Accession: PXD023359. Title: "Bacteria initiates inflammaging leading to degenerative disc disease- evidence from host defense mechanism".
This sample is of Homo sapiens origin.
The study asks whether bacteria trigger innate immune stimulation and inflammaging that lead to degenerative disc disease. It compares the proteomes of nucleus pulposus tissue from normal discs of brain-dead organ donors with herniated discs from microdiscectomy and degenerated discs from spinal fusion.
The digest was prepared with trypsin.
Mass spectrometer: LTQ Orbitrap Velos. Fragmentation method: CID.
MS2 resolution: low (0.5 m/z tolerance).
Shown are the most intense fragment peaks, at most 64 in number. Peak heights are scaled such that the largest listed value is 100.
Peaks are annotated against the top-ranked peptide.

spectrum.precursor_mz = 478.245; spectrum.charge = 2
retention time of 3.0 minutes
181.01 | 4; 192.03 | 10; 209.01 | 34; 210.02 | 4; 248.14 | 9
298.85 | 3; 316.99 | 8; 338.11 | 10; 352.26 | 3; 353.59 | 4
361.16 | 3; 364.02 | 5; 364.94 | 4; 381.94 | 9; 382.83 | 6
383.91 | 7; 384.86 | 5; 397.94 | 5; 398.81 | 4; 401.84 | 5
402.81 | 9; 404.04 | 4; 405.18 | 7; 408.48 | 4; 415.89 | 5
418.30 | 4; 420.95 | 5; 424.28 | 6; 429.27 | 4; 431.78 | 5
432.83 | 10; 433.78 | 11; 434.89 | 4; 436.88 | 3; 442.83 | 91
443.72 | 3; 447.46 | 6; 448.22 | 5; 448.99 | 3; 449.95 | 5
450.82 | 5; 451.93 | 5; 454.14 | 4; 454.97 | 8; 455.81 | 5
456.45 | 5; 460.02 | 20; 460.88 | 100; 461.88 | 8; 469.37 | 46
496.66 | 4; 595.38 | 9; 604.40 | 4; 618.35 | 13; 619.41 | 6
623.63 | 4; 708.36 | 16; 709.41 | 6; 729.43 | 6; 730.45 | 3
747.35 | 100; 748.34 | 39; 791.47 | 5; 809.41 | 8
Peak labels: 248.14 -> y2+; 361.16 -> y3+; 618.35 -> y5+; 747.35 -> y6+; 442.83 -> y7++; 209.01 -> b2+; 338.11 -> b3+; 595.38 -> b5+; 708.36 -> b6+; 809.41 -> b7+; 729.43 -> y6-H2O+; 433.78 -> y7-H2O++; 192.03 -> b2-NH3+; 181.01 -> a2+; 469.37 -> precursor-H2O++; 619.41 -> y5+ 13C; 709.41 -> b6+ 13C; 748.34 -> y6+ 13C
Rank 1: AHENE[Methyl]ITK
Confidence: moderate
Competing matches: AHE[Methyl]NEITK (very low)
Protein: Decorin (DCN, P07585)
Organism: Homo sapiens
Neutral mass: 954.475 Da